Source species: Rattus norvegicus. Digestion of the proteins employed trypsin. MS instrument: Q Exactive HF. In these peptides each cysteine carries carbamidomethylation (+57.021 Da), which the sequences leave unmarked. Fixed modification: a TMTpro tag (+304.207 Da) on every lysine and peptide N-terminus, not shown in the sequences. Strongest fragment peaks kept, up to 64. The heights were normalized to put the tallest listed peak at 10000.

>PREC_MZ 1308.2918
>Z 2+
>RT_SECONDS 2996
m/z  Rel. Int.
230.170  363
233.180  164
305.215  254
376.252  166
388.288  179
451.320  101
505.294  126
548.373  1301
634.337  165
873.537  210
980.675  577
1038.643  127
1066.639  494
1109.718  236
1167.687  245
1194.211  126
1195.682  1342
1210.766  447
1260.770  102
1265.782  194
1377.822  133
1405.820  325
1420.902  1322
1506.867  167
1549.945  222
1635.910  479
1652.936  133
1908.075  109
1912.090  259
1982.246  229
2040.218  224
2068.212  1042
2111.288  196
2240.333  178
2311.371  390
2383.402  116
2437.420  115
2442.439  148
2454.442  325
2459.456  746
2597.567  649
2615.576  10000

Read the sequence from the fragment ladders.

Precursor: m/z 1308.2918; charge: 2+; neutral mass: 2614.569 Da.

From the C-terminus, the y series, with water plus one proton (19.018) as its origin:
y1 451.320: +432.302 = K(+304.21)
y2 548.373: +97.053 = P
y3 980.675: +432.302 = K(+304.21)
y4 1109.718: +129.043 = E
y5 1210.766: +101.048 = T
y7 1420.902: +210.136 = a gap consistent with L/I + P
y8 1549.945: +129.043 = E
y9 1982.246: +432.301 = K(+304.21)
y10 2111.288: +129.042 = E
y11 2240.333: +129.045 = E
Mass difference, last y ion to MH+: 375.24 = A with the terminal +304.21

b ions, from the N-terminus, starting at a proton (1.007):
b1 376.252: +375.245 = A with the terminal +304.21
b2 505.294: +129.042 = E
b3 634.337: +129.043 = E
b4 1066.639: +432.302 = K(+304.21)
b5 1195.682: +129.043 = E
b7 1405.820: +210.138 = a gap consistent with L/I + P
b8 1506.867: +101.047 = T
b9 1635.910: +129.043 = E
b10 2068.212: +432.302 = K(+304.21)
Gap between the last b ion and the whole peptide (MH+, less water): 529.35 = a gap consistent with K(+304.21) + P

Result: AEEKE[gap 210.138]TEKPK, incomplete where a mass is shown.

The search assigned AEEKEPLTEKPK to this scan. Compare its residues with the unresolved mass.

210.138 Da is PL, whose residues add up to 210.137.
The peptide's calculated mass is 2614.569 Da.

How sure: high, 99%
Peak identities:
whole tag	305.215
b1	376.252
y1	451.320
b2	505.294
y2	548.373
b3	634.337
internal PLTEK	873.537
y3	980.675
a4	1038.643
b4	1066.639
y4	1109.718
a5	1167.687
b5	1195.682
y5	1210.766
a7	1377.822
b7	1405.820
y7	1420.902
b8	1506.867
y8	1549.945
b9	1635.910
y9	1982.246
a10	2040.218
b10	2068.212
y10	2111.288
y11	2240.333
prec	2615.576